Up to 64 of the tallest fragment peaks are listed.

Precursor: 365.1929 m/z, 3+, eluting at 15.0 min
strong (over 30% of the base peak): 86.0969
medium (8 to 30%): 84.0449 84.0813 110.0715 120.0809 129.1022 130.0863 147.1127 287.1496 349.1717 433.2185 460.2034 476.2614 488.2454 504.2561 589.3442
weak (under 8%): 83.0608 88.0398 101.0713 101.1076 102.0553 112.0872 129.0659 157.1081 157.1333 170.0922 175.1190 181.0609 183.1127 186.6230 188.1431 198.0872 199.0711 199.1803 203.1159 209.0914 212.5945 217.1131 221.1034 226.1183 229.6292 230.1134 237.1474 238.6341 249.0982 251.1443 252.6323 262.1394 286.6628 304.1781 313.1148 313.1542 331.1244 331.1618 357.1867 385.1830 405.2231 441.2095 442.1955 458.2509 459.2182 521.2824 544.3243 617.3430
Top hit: FREAIQSDK
Est. probability: 99%
Alternative assignments: n/a
Mods: none | Theoretical neutral mass: 1092.5564 Da | Matched intensity: 79% | Cleavages seen: 7 of 8 | Protein match: Thermophilic metalloprotease family protein (BG04_5395, A0A0B6ATK2) | Protein positions: 131-139 | Protein's organism: Priestia megaterium | Residues whose order the peaks leave open: F1-R2
Marked peaks: 84.0449 imm. E-H2O | 84.0813 imm. K-NH3 | 86.0969 imm. L/I | 88.0398 imm. D | 101.0713 imm. Q | 101.1076 imm. K | 102.0553 imm. E | 112.0872 imm. R-NH3 | 120.0809 imm. F | 129.1022 y(1)-H2O | 130.0863 y(1)-NH3 | 147.1127 y(1) | 217.1131 b(3) 2+ | 230.1134 y(4)-H2O 2+ | 252.6323 b(4) 2+ | 262.1394 y(2) | 287.1496 b(2)-NH3 | 304.1781 b(2) | 313.1148 internal QSD-H2O | 331.1244 internal QSD | 331.1618 y(3)-H2O | 349.1717 y(3) | 357.1867 internal REA | 405.2231 a(3) | 433.2185 b(3) | 459.2182 y(4)-H2O | 460.2034 y(4)-NH3 | 476.2614 a(4) | 504.2561 b(4) | 589.3442 a(5) | 617.3430 b(5)

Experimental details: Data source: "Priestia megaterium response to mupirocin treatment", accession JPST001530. Sample organism: Priestia megaterium NBRC 15308 = ATCC 14581. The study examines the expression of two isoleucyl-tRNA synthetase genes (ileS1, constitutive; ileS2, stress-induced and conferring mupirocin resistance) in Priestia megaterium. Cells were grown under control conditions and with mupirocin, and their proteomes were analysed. Recorded for this sample: strain: NBRC 15308 (ATCC 14581). Digest: trypsin. Recorded on Q Exactive.